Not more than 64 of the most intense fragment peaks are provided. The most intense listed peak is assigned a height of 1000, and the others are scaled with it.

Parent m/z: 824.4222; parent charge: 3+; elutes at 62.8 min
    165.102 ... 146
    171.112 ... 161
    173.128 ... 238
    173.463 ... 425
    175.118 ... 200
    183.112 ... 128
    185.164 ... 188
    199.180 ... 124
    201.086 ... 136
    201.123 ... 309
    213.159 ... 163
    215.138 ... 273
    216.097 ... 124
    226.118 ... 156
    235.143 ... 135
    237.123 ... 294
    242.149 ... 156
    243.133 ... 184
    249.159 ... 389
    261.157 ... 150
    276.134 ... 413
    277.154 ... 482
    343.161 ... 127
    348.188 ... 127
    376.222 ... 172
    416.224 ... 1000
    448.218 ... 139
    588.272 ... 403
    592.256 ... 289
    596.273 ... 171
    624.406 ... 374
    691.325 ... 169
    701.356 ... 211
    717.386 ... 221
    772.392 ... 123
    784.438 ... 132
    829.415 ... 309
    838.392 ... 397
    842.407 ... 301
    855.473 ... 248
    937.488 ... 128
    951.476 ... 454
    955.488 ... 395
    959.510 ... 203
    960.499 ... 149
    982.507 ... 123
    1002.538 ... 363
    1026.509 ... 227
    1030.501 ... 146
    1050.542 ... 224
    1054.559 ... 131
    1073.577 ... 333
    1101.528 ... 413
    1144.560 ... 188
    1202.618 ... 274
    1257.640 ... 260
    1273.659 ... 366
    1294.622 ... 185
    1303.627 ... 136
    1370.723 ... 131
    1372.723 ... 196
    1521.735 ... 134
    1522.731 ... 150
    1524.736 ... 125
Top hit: FQMAGYHPVILIGGGTGAIGDPSGR
ID confidence: highly likely
Calculated mass: 2470.2427 Da | Precursor mass error: +0.8 ppm | Share of listed intensity explained: 27% | Backbone bonds with an ion: 10 of 24 | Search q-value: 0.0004 | Precursor neutral mass: 2470.245 Da | Order not fixed by the main ion series: F1-Q2, M3-I10, G13-T16, G20-D21, P22-G24
Fragment matches:
mz,ion
175.118,y1
216.097,GGT internal
242.149,GAI internal
276.134,b2
416.224,y4
588.272,y6
701.356,y7
772.392,y8
829.415,y9
960.499,y20-NH3^2
1101.528,y13
1144.560,b10
1257.640,b11
1370.723,b12

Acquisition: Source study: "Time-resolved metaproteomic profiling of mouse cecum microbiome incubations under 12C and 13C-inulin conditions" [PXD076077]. Digestion enzyme: trypsin. Instrument and fragmentation method: Orbitrap Fusion, HCD.